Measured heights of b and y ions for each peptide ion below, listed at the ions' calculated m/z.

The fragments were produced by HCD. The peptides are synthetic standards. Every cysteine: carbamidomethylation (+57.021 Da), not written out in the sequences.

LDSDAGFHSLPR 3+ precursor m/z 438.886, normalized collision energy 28
175.119/4 "y1"
229.118/25 "b2"
272.172/22 "y2"
305.177/21 "y5 2+"
316.150/1 "b3"
378.711/9 "y6 2+"
385.256/10 "y3"
407.222/20 "y7 2+"
442.741/60 "y8 2+"
472.288/44 "y4"
500.254/18 "y9 2+"
543.770/91 "y10 2+"
601.283/100 "y11 2+"
609.347/44 "y5"
756.415/11 "y6"
813.437/24 "y7"
884.474/9 "y8"
930.395/3 "b9"
999.501/4 "y9"

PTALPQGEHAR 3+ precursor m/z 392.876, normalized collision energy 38
175.119/56 "y1"
192.111/11 "y3 2+"
199.108/19 "b2"
246.156/21 "y2"
270.145/44 "b3"
383.215/59 "y3"
397.699/47 "y7 2+"
512.258/15 "y4"
569.279/92 "y5"
697.338/54 "y6"
794.390/100 "y7"
794.404/100 "b8"
907.474/5 "y8"

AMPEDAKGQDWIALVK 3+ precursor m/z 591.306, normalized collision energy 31
147.113/41 "y1"
203.085/17 "b2"
246.181/25 "y2"
359.265/6 "y3"
372.173/4 "b7 2+"
430.302/23 "y4"
543.386/17 "y5"
579.338/18 "y10 2+"
614.856/22 "y11 2+"
672.370/42 "y12 2+"
729.466/19 "y6"
736.891/44 "y13 2+"
785.417/100 "y14 2+"
844.493/16 "y7"
1029.573/38 "y9"

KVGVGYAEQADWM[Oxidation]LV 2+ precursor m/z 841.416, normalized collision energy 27
228.171/7 "b2"
231.170/56 "y2"
378.206/40 "y3"
384.261/14 "b4"
559.777/13 "b11 2+"
604.345/13 "b6"
652.817/42 "b12 2+"
675.382/17 "b7"
726.335/100 "b13 2+"
782.877/15 "b14 2+"
804.425/11 "b8"
932.484/16 "b9"
1003.521/20 "b10"
1118.548/72 "b11"
1304.627/41 "b12"
1451.662/27 "b13"

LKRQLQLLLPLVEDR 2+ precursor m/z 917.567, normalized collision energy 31
175.119/100 "y1"
242.186/4 "b2"
290.146/49 "y2"
398.287/15 "b3"
419.188/6 "y3"
440.790/2 "b7 2+"
497.332/4 "b8 2+"
518.257/3 "y4"
526.346/5 "b4"
553.874/6 "b9 2+"
602.400/8 "b10 2+"
631.341/2 "y5"
639.430/3 "b5"
658.942/6 "b11 2+"
708.477/3 "b12 2+"
728.394/28 "y6"
767.489/6 "b6"
772.998/2 "b13 2+"
796.978/14 "y13 2+"
830.511/1 "b14 2+"
841.478/13 "y7"
861.025/4 "y14 2+"
880.573/3 "b7"
954.562/12 "y8"
993.657/10 "b8"
1067.646/11 "y9"
1106.741/28 "b9"
1195.704/11 "y10"
1308.789/11 "y11"
1316.878/4 "b11"
1415.946/3 "b12"
1436.847/16 "y12"
1544.989/18 "b13"
1660.016/32 "b14"

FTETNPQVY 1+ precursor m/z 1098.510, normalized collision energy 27
182.081/1 "y1"
249.123/3 "b2"
281.150/1 "y2"
378.166/3 "b3"
409.208/3 "y3"
479.214/4 "b4"
506.261/100 "y4"
593.257/14 "b5"
620.304/6 "y5"
690.309/8 "b6"
721.352/1 "y6"
818.368/11 "b7"
850.394/1 "y7"
917.436/18 "b8"

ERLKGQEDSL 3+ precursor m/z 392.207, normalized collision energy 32
132.102/100 "y1"
219.134/17 "y2"
286.151/36 "b2"
356.709/50 "b6 2+"
399.235/33 "b3"
421.230/21 "b7 2+"
478.743/38 "b8 2+"
527.330/28 "b4"
584.352/21 "b5"
712.410/25 "b6"
841.453/23 "b7"

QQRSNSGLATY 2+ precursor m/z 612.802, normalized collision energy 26
182.081/35 "y1"
257.124/2 "b2"
283.129/100 "y2"
351.170/1 "b6 2+"
354.166/11 "y3"
379.681/14 "b7 2+"
413.226/5 "b3"
436.223/32 "b8 2+"
467.250/1 "y4"
471.741/43 "b9 2+"
500.258/5 "b4"
522.265/34 "b10 2+"
524.271/1 "y5"
611.304/1 "y6"
614.300/6 "b5"
701.333/6 "b6"
758.354/20 "b7"
812.378/1 "y8"
871.438/55 "b8"
942.475/97 "b9"
968.480/4 "y9"
1043.523/10 "b10"
1096.538/1 "y10"

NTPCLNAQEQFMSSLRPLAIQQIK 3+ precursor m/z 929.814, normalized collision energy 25
147.113/4 "y1"
216.098/43 "b2"
260.197/2 "y2"
313.151/2 "b3"
388.255/3 "y3"
473.181/3 "b4"
516.314/3 "y4"
533.840/3 "y9 2+"
586.265/5 "b5"
633.898/2 "y11 2+"
677.414/8 "y12 2+"
700.308/2 "b6"
742.935/9 "y13 2+"
771.345/4 "b7"
816.469/12 "y14 2+"
880.498/16 "y15 2+"
910.572/6 "y8"
945.019/22 "y16 2+"
1009.049/29 "y17 2+"
1044.567/36 "y18 2+"
1101.589/58 "y19 2+"
1158.131/36 "y20 2+"
1238.146/16 "y21 2+"
1286.672/100 "y22 2+"

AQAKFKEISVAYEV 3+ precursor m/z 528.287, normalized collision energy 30
118.086/100 "y1"
136.074/74 "immonium Y"
200.103/57 "b2"
247.129/8 "y2"
271.140/17 "b3"
399.235/4 "b4"
410.192/2 "y3"
458.766/3 "b8 2+"
502.282/6 "b9 2+"
519.279/4 "y9 2+"
546.303/7 "b5"
551.816/13 "b10 2+"
587.335/35 "b11 2+"
668.867/20 "b12 2+"
674.398/2 "b6"
733.388/14 "b13 2+"
803.441/8 "b7"
916.525/10 "b8"
1003.557/3 "b9"
1037.551/1 "y9"
1102.625/4 "b10"
1173.663/7 "b11"

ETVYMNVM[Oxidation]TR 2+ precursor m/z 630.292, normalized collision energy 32
175.119/53 "y1"
231.098/24 "b2"
276.167/9 "y2"
330.166/16 "b3"
423.202/18 "y3"
522.270/21 "y4"
636.313/77 "y5"
767.354/91 "y6"
930.417/100 "y7"
1029.486/24 "y8"

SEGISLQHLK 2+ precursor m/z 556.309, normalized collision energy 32
147.113/9 "y1"
217.082/60 "b2"
260.197/9 "y2"
274.103/78 "b3"
319.703/1 "y5 2+"
363.219/8 "y6 2+"
387.187/5 "b4"
397.256/25 "y3"
419.761/3 "y7 2+"
448.272/19 "y8 2+"
474.219/2 "b5"
512.793/3 "y9 2+"
525.314/13 "y4"
587.304/1 "b6"
638.398/16 "y5"
715.362/1 "b7"
725.430/100 "y6"
838.515/9 "y7"
852.421/3 "b8"
895.536/63 "y8"
965.505/2 "b9"
1024.579/1 "y9"

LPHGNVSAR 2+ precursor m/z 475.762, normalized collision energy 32
175.119/8 "y1"
211.144/3 "b2"
333.188/3 "y3"
348.203/4 "b3"
370.694/100 "y7 2+"
419.220/32 "y8 2+"
432.257/2 "y4"
546.299/9 "y5"
603.321/59 "y6"
740.380/33 "y7"
837.433/5 "y8"

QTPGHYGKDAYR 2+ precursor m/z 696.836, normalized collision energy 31
175.119/8 "y1"
230.114/8 "b2"
409.219/17 "y3"
505.246/20 "y8 2+"
524.246/5 "y4"
533.757/6 "y9 2+"
582.283/100 "y10 2+"
632.807/10 "y11 2+"
709.363/16 "y6"
872.426/24 "y7"
1009.485/3 "y8"
1066.506/6 "y9"
1163.559/43 "y10"